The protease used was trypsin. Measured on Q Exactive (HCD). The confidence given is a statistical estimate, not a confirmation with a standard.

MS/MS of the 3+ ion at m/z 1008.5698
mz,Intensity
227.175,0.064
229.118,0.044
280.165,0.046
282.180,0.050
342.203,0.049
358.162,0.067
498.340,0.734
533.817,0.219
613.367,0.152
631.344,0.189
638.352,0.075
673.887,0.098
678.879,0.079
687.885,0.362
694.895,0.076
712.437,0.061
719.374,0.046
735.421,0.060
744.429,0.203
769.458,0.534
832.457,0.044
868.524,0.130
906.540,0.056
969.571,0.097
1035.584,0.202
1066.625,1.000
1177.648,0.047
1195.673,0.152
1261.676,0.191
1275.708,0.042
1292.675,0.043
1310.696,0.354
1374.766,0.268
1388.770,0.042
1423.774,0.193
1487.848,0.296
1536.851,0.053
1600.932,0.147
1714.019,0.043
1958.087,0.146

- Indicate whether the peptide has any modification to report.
  No, none.

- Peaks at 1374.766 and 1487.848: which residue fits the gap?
  The difference is 113.082, which corresponds to leucine or isoleucine (L/I), residue mass 113.084.

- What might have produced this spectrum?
  VSLAATLLHEPELLILDEPTVGVDPLLR
Est. probability: 0.99

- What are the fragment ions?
  1066.625: y10
498.340: y4
769.458: y7
687.885: b13++
1310.696: y12
1487.848: b14
1374.766: b13
533.817: y10++
744.429: b14++
1035.584: b10
1423.774: y13
1261.676: b12
631.344: b12++
613.367: y5
1195.673: y11
1600.932: b15
1958.087: b18
868.524: y8
969.571: y9
678.879: b13-H2O++
358.162: int(LDE)
227.175: int(LL)
712.437: y6
735.421: b14-H2O++
906.540: b9
1536.851: y14
282.180: b3-H2O
342.203: int(ILD)
1177.648: y11-H2O
229.118: int(LD)
1292.675: y12-H2O
1714.019: b16

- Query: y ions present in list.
  y4, y5, y6, y7, y8, y9, y10, y11, y12, y13 and y14.